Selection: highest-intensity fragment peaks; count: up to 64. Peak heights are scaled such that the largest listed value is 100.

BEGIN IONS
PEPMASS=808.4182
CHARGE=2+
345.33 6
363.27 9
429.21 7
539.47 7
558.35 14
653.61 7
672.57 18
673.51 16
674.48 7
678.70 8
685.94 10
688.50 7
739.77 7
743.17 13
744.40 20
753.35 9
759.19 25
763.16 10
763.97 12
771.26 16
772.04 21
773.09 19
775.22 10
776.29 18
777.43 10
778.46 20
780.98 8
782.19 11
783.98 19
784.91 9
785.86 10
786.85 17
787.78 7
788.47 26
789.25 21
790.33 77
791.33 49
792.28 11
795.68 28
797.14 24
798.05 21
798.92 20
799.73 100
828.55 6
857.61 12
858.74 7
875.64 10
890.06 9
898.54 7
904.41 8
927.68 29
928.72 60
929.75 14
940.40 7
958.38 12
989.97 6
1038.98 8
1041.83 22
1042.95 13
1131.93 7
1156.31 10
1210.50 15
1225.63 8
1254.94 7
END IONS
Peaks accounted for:
mz,ion
363.27,y3
672.57,y6
857.61,y8
928.72,y9
1041.83,y10
688.50,b8
345.33,y3-H2O
429.21,b5-H2O
558.35,b7-NH3
927.68,b11-NH3
799.73,parent-H2O^2
858.74,y8 isotope
929.75,y9 isotope
1042.95,y10 isotope
Rank 1: QSSSGGAIANAPVIESK (confidence 0.90)
PTMs: none; Chemical formula: C67H114N20O26; Precursor mass error: +0.3 ppm; Matched intensity: 30%; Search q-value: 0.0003; Neutral mass: 1614.822 Da; Residues the ladder does not order: Q1-A7, N10-A11, P12-I14, E15-K17

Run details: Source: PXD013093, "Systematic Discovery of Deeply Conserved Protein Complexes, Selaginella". Source species: Selaginella moellendorffii. Experimental condition: run type: fraction series; material: green tissue; extract: native protein extract, size exclusion chromatography; fraction: SEC fraction 06. Digest: trypsin. Data acquired on Orbitrap Fusion Lumos. Fragments were measured at unit resolution, so match them within 0.5 m/z.